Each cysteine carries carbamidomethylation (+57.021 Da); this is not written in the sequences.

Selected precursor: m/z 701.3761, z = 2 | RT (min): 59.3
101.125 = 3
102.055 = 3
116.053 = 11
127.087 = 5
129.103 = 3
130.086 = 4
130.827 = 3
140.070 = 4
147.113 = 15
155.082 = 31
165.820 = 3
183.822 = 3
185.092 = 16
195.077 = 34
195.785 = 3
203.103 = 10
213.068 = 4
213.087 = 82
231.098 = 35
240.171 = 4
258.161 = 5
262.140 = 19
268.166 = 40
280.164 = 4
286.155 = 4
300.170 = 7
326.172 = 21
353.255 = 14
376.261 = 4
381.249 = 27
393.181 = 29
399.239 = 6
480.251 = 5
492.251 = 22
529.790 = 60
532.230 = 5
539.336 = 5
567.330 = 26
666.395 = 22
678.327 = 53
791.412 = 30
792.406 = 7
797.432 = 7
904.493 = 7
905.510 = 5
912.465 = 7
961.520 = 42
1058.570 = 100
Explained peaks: y9 = 1058.570, b2-H2O = 213.087, y9 2+ = 529.790, y5 = 678.327, y8 = 961.520, internal-LPG = 268.166, b2 = 231.098, internal-PG = 155.082, y6 = 791.412, y3 = 393.181, internal-LPGL = 381.249, internal-PGLIW = 567.330, internal-PGLIWV = 666.395, y4 = 492.251, b3-H2O = 326.172, y2 = 262.140, y1 = 147.113, a2 = 203.103, y7 = 904.493, internal-IW = 300.170, internal-IWV = 399.239, b5-H2O = 480.251, internal-WV-CO = 258.161, internal-PG-CO = 127.087, y1-NH3 = 130.086, internal-WV = 286.155, a1 = 102.055, y1-H2O = 129.103
Best hit: ETLPGLIWVMDK (0.99)
Molecular formula: C65H104N14O18S
Explained intensity: 83%
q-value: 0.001
Residues the ladder does not order: E1-T2

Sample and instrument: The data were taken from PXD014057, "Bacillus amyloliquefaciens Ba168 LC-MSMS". The sample was sourced from Bacillus amyloliquefaciens. Shotgun proteomic profiling of the secreted proteins of the biocontrol strain Bacillus amyloliquefaciens Ba168 to identify antimicrobial proteins active against apple blue mold (Penicillium expansum). A single culture supernatant protein sample was analysed; no comparative groups. Sample details: strain: Ba168 (CGMCC 6462); material: culture supernatant proteins; medium: inorganic nitrogen medium (glucose, ammonium sulfate); time: 72 h; extract: ammonium sulfate precipitate, tryptic digest. The enzyme used for digestion was trypsin. These spectra were measured on Q Exactive.